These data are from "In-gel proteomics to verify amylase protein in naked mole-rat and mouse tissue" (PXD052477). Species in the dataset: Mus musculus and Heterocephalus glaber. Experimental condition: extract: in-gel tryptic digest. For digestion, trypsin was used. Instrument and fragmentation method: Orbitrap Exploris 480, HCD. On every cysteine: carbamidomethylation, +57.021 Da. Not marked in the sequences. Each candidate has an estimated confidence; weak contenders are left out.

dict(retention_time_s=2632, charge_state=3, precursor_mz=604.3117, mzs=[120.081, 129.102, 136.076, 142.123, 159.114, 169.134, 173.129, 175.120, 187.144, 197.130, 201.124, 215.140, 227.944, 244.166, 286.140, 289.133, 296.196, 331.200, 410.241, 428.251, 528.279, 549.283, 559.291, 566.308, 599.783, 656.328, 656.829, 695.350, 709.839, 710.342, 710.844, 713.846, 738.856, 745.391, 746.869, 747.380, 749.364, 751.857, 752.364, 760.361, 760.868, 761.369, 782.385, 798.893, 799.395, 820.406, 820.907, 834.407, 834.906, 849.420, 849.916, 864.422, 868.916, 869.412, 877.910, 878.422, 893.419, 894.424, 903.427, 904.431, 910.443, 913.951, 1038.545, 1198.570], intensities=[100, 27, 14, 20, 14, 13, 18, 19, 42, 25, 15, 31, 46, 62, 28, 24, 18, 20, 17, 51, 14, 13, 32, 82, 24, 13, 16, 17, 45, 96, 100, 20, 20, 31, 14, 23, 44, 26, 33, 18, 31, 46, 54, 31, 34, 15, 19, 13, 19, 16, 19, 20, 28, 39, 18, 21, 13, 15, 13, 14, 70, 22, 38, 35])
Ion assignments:
ion	m/z
F immonium	120.081
y1	175.120
a2	187.144
b2-H2O	197.130
b2	215.140
internal VAD	286.140
b3-H2O	296.196
y4-NH3	549.283
y4	566.308
y9^2+	599.783
y10^2+	656.328
y10^2+ iso1	656.829
y5	695.350
y11^2+	713.846
y12^2+	749.364
y6	782.385
y13^2+	798.893
y13^2+ iso1	799.395
y14^2+	849.420
y14^2+ iso1	849.916
y7-NH3	893.419
y7-NH3 iso1	894.424
y7	910.443
y8	1038.545
y9	1198.570
First choice: LTVADICKQSEPFFR
Chance of being right: 99%
Molecular formula: C81H127N21O24S; Calculated mass: 1809.9084 Da; Precursor mass error: +2.7 ppm; Intensity explained: 42%; Backbone bonds with an ion: 12 of 14